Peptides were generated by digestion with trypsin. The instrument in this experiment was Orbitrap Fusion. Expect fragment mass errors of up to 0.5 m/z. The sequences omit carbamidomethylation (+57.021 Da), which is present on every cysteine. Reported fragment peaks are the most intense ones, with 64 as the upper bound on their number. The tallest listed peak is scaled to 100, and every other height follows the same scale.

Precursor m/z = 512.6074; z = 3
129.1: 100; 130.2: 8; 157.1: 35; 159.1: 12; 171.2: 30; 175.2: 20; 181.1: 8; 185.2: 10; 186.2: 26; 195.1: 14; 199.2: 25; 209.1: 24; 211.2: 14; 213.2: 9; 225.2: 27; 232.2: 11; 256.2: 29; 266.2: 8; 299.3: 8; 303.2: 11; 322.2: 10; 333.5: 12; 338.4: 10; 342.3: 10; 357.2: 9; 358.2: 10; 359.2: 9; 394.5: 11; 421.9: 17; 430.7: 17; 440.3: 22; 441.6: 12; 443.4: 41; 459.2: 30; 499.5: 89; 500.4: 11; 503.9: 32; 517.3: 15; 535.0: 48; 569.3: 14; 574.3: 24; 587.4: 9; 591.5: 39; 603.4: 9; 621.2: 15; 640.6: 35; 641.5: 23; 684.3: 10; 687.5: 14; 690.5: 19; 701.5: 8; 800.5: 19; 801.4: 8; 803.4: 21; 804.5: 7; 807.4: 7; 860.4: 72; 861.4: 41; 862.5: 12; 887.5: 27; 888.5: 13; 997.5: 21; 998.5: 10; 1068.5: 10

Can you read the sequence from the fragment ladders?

A neutral mass of 1534.800 Da follows from the precursor at m/z 512.6074 with charge 3+.

From the C-terminus, the y series, with water plus one proton (19.018) as its origin:
y1 175.2: +156.2 = R
y2 232.2: +57.0 = G
y3 303.2: +71.0 = A
y4 440.3: +137.1 = H
y5 569.3: +129.0 = E
y7 803.4: +234.1 = a mass that would fit A + Y, or F + S, or H + P, or M(+15.99) + S
y8 860.4: +57.0 = G
y9 997.5: +137.1 = H
y10 1068.5: +71.0 = A
Intact peptide (MH+) less the final y ion: 467.3 = residues left unassigned

b series, N-terminal residue first, counted from a proton (1.007):
b? 157.1: +156.1 = a mass that would fit R, or G + V
b? 256.2: +99.1 = V

The complement of y 1068.5 lies 212.1 from b 256.2: a mass that would fit D + P, or L/I + V

From these steps alone: <156.1>V<212.1>AHG<234.1>EHAGR.

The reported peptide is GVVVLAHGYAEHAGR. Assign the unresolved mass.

156.1 Da is GV, whose residues add up to 156.090.
212.1 Da is VL, whose residues add up to 212.152.
234.1 Da is YA, whose residues add up to 234.100.
Peptide mass: 1534.800 Da (calculated).

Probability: 99%
Peak annotations: 129.1 [a2], 157.1 [b2], 175.2 [y1], 232.2 [y2], 256.2 [b3], 303.2 [y3], 333.5 [y9(3+)], 357.2 [y10(3+)], 430.7 [y8(2+)], 440.3 [y4], 499.5 [y9(2+)], 535.0 [y10(2+)], 569.3 [y5], 591.5 [y11(2+)], 640.6 [y12(2+) or y6], 690.5 [y13(2+)], 803.4 [y7], 804.5 [y7 isotope], 860.4 [y8], 861.4 [y8 isotope], 997.5 [y9], 998.5 [y9 isotope], 1068.5 [y10]